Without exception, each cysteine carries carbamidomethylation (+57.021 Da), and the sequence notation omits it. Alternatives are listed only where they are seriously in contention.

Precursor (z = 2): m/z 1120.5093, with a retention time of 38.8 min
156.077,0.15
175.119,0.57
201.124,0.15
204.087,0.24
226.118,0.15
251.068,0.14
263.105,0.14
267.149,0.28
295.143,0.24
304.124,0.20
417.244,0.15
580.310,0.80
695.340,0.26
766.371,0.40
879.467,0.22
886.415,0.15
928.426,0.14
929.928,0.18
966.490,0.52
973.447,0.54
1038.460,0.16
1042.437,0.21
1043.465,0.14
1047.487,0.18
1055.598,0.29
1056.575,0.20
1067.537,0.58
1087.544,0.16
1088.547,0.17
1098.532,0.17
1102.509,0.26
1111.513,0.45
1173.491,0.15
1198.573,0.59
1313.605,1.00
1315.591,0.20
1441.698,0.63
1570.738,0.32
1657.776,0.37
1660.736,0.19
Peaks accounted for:
m/z 175.12: y1 +R
m/z 417.24: y3 +LE
m/z 580.31: y4 +Y
m/z 695.34: y5 +D
m/z 766.37: y6 +A
m/z 879.47: y7 +L
m/z 966.49: y8 +S
m/z 1067.54: y9 +T
m/z 1198.57: y10 +M
m/z 1313.61: y11 +D
m/z 1441.70: y12 +K
m/z 1570.74: y13 +E
m/z 1657.78: y14 +S
m/z 886.42: y15 2+ +N
m/z 929.93: y16 2+ +S
m/z 973.45: y17 2+ +S
m/z 295.14: b2 +FF
m/z 1042.44: b9
m/z 1173.49: b10 +M
m/z 1660.74: b15
m/z 1038.46: y18-NH3 2+
m/z 267.15: a2
m/z 1111.51: precursor-H2O 2+
m/z 201.12: SL internal
Top candidate: FFSSNSEKDMTSLADYLER (confidence 99%)
Modifications: none | Error: -2.8 ppm | Intensity explained: 76%

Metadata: The sample analysed here came from Pocillopora acuta. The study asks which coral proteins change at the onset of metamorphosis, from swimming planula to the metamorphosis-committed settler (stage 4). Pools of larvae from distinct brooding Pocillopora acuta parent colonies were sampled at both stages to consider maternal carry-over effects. Recorded for this sample: material: whole larvae (pool of 10); time: stage 4 settler. The digestion used trypsin. The spectra come from Q Exactive HF, and fragmentation was by HCD.